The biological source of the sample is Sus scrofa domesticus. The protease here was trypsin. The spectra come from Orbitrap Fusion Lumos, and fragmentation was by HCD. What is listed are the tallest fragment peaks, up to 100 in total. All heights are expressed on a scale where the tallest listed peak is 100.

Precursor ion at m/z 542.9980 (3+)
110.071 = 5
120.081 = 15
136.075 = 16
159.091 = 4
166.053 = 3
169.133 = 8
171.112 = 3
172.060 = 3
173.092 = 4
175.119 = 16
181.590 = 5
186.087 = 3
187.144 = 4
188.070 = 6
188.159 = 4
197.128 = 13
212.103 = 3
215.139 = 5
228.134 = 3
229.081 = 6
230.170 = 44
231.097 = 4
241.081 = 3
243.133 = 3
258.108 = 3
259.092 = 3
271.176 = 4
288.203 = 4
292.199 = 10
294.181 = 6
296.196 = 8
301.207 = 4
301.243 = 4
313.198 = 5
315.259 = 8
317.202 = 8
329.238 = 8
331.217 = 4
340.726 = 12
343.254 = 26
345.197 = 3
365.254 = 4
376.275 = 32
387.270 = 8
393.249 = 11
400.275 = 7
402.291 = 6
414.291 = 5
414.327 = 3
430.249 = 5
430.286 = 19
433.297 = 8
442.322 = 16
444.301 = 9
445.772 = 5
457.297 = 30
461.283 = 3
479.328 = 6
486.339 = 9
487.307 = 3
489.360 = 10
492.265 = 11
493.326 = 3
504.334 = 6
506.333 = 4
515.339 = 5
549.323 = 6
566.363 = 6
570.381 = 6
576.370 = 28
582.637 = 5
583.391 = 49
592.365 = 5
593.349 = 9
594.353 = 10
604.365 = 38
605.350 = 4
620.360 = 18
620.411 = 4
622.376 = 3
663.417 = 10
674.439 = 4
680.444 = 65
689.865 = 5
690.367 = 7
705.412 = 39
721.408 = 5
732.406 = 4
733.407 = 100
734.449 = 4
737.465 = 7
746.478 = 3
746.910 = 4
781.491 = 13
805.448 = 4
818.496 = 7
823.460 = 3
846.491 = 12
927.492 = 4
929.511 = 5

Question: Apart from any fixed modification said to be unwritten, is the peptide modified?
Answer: Yes. The peptide carries the following: a TMT 6/10/11-plex tag on the N-terminus.

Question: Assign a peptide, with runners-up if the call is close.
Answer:
#1 [TMT6plex]-LGGFEITPPVVLR [0.99]

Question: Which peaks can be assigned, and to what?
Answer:
120.081	F immonium
169.133	internal PV-CO
175.119	y1+
187.144	internal IT-CO
197.128	internal PV
215.139	internal IT
230.170	cleaved tag
243.133	internal EI
271.176	y2-NH3+
288.203	y2+
292.199	y5++
294.181	internal PPV
296.196	internal PVV
315.259	a1+
340.726	y6++
343.254	b1+
387.270	y3+
393.249	internal PPVV
400.275	b2+
457.297	b3+
486.339	y4+
506.333	internal PPVVL
566.363	y5-NH3+
576.370	a4+
583.391	y5+
604.365	b4+
605.350	y11-H2O++
663.417	y6-NH3+
680.444	y6+
705.412	a5+
733.407	b5+
781.491	y7+
818.496	a6+
846.491	b6+

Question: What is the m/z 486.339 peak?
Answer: m/z 486.339 is identified as y4+, representing the last 4 residues (VVLR), charge 1+.

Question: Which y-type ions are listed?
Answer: y1, y2, y3, y4, y5, y6 and y7.

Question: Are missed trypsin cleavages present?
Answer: Missed sites: 0.